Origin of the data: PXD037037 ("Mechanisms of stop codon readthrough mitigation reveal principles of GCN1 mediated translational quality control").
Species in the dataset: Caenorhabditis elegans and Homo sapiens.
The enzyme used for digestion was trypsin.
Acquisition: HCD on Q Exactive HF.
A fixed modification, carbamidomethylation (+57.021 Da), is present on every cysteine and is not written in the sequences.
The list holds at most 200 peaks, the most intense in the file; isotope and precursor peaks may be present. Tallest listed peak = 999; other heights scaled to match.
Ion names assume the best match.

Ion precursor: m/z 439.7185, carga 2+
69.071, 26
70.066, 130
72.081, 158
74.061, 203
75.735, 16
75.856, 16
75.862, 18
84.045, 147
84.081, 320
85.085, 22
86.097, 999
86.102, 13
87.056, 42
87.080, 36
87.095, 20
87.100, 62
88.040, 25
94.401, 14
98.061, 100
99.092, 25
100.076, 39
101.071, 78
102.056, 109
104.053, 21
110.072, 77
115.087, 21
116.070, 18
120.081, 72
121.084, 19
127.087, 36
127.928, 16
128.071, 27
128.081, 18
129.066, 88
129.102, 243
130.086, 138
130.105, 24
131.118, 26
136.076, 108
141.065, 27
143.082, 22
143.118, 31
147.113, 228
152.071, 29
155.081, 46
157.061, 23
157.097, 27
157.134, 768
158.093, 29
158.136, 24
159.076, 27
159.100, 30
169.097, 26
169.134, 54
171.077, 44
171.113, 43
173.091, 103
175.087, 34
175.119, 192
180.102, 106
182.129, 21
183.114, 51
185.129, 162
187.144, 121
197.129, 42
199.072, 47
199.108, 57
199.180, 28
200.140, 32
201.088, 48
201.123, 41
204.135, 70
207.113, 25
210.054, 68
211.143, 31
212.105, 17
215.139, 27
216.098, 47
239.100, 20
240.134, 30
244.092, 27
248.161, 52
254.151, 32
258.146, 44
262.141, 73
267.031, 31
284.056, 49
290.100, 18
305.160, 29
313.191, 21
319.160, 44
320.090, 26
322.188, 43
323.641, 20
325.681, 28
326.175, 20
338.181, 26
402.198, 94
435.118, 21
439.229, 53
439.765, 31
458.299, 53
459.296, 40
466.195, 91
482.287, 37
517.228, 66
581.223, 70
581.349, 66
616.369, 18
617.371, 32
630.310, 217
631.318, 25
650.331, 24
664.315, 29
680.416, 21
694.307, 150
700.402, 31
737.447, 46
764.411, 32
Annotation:
147.113  y1 +K
262.141  y2 +D
319.160  y3 +G
466.195  y4 +M[+15.9949]
581.223  y5 +D
694.307  y6 +L
185.129  b2 +AI
129.102  y1-H2O
130.086  y1-NH3
402.198  y4-CH4SO
517.228  y5-CH4SO
630.310  y6-CH4SO
157.134  a2
320.090  int(DM[+15.9949]G)
435.118  int(DM[+15.9949]GD)
84.081  immonium K-NH3
86.097  immonium L/I
88.040  immonium D
104.053  immonium M
85.085  immonium K-NH3 13C
130.105  y1-H2O 13C
158.136  a2 13C
631.318  y6-CH4SO 13C
Top hit: AILDM[+15.9949]GDK
ID confidence: 0.99
Elemental formula: C36H63N9O14S
Calculated mass: 877.4215 Da
Precursor error: +1.1 ppm
Matched intensity: 46%
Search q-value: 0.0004
Protein match: Propionyl-CoA carboxylase alpha chain, mitochondrial (pcca-1, Q19842)
Organism: Caenorhabditis elegans
Observed mass: 877.422 Da